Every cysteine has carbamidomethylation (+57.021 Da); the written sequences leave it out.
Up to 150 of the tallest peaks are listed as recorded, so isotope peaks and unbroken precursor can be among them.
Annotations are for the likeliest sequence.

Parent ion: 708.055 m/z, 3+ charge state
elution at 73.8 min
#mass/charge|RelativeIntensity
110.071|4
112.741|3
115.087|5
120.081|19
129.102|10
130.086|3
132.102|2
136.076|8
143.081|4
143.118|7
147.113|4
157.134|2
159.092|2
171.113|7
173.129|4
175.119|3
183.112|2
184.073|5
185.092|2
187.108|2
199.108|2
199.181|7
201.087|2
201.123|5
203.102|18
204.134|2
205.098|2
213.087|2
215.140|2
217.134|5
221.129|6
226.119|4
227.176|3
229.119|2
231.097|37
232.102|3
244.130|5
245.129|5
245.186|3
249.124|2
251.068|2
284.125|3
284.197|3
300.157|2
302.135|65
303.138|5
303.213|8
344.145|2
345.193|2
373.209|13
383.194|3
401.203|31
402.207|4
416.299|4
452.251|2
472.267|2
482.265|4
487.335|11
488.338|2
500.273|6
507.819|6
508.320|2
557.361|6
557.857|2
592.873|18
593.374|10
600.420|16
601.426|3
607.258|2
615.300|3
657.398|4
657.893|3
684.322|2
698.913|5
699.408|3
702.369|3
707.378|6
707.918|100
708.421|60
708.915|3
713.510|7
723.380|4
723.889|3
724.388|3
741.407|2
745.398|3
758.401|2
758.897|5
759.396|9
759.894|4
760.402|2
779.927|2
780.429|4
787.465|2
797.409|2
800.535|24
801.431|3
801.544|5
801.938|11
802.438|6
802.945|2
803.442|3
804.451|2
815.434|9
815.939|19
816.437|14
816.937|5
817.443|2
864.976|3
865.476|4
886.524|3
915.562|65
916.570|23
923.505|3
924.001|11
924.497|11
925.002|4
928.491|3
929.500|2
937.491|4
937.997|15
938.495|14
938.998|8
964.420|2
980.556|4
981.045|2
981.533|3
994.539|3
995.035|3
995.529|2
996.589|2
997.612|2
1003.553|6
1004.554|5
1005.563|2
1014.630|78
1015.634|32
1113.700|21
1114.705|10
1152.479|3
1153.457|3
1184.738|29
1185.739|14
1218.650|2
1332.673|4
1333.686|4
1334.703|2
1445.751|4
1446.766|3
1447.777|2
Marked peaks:
- imm. H, 110.07
- imm. F, 120.08
- y1-NH3, 130.09
- imm. Y, 136.08
- y1, 147.11
- y2, 303.21
- y3, 416.30
- y8 2+, 507.82
- y8 2+ 13C, 508.32
- y9 2+, 557.36
- y10 2+, 592.87
- y10 2+ 13C, 593.37
- parent-NH3 3+, 702.37
- y6-NH3, 787.47
- y8-NH3, 997.61
- y8, 1014.63
- y8 13C, 1015.63
- y9, 1113.70
- y9 13C, 1114.71
- y10, 1184.74
- y10 13C, 1185.74
Candidates, best first: {"HFLDYFDAVIPKM[Oxidation]ILRK": "fairly confident"}
Elemental formula: C101H156N24O24S
Bond coverage: 6 of 16
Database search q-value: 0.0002
Measured neutral mass: 2121.143 Da
Residues the ladder does not order: H1-D7, I10-I14

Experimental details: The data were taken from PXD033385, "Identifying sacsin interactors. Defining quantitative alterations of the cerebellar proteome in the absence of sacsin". The study's record names Homo sapiens and Mus musculus. Sample details: strain: C57BL/6; material: cerebellum; genotype: Sacs knockout; extract: whole tissue lysate (8 M urea); method: Orbitrap Exploris 480. The peptides come from proteins digested with trypsin. MS2 fragmentation method: HCD.